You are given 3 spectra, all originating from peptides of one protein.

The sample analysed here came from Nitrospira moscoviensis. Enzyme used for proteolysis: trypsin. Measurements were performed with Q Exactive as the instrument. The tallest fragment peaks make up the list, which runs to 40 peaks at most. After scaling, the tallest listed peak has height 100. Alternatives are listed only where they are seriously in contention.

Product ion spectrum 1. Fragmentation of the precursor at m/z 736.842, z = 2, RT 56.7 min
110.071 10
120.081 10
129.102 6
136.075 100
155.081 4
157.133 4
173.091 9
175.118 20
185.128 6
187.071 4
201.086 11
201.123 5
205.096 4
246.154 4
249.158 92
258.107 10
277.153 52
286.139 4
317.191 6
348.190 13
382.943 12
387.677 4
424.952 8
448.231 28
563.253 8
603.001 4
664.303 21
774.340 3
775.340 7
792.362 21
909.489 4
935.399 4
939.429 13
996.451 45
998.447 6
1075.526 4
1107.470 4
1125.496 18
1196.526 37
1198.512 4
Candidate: YLAEGFQTDMAAR 0.99
What each peak is:
175.118 y1
246.154 y2
317.191 y3
448.231 y4
563.253 y5
664.303 y6
792.362 y7
939.429 y8
996.451 y9
1125.496 y10
1196.526 y11
277.153 b2
348.190 b3
775.340 y7-NH3
387.677 y7-H2O 2+
249.158 a2
157.133 internal LA-CO
173.091 internal AE-CO
185.128 internal LA
187.071 internal EG
201.086 internal AE
205.096 internal GF
258.107 internal AEG
120.081 immonium F
136.075 immonium Y

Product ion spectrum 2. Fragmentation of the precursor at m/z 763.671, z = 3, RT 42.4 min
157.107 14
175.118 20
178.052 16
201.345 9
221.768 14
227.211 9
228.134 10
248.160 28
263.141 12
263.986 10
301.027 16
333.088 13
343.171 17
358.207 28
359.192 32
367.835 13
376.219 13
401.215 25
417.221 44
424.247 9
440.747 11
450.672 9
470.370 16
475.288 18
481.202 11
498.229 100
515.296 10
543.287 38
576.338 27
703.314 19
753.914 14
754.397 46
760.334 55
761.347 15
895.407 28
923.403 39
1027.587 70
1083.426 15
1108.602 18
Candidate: RADTVC[+57.0215]GYC[+57.0215]GDGC[+57.0215]QLTVQTK 0.99
What each peak is:
248.160 y2
376.219 y3
475.288 y4
576.338 y5
343.171 b3
543.287 b5
703.314 b6
760.334 b7
923.403 b8
1083.426 b9
358.207 y3-H2O
359.192 y3-NH3
263.141 b5-H2O 2+
515.296 a5
895.407 a8
333.088 internal C[+57.0215]GD
Probable co-eluting peptide: RPEDGIVLIDQNR, 2+, precursor 762.91. Ions: y1 175.118, y3 417.221, b4 498.229, y9 1027.587, b10 1108.602

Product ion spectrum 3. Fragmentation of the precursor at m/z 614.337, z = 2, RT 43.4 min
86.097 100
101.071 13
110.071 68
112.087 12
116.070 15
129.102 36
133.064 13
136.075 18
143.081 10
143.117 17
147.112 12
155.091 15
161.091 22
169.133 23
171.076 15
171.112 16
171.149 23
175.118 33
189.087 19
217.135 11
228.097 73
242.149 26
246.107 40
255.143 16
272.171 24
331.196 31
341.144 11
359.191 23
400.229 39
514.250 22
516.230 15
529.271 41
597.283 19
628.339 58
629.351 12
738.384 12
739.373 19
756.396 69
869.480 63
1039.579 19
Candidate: STGLLQVEGAPR 0.99
What each peak is:
175.118 y1
272.171 y2
400.229 y4
529.271 y5
628.339 y6
756.396 y7
869.480 y8
1039.579 y10
189.087 b2
246.107 b3
359.191 b4
255.143 y2-NH3
738.384 y7-H2O
739.373 y7-NH3
171.076 b2-H2O
228.097 b3-H2O
161.091 a2
331.196 a4
143.117 internal GL-CO
171.112 internal GL
242.149 internal LQ
86.097 immonium L/I
101.071 immonium Q
112.087 immonium R-NH3

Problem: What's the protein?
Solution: NADH-quinone oxidoreductase (nuoG, A0A0K2G7Z6).

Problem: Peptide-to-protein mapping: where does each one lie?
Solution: RADTVCGYCGDGCQLTVQTK (222-241), YLAEGFQTDMAAR (751-763), STGLLQVEGAPR (795-806).

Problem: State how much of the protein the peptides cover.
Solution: They account for 45 of the protein's 887 residues (5%).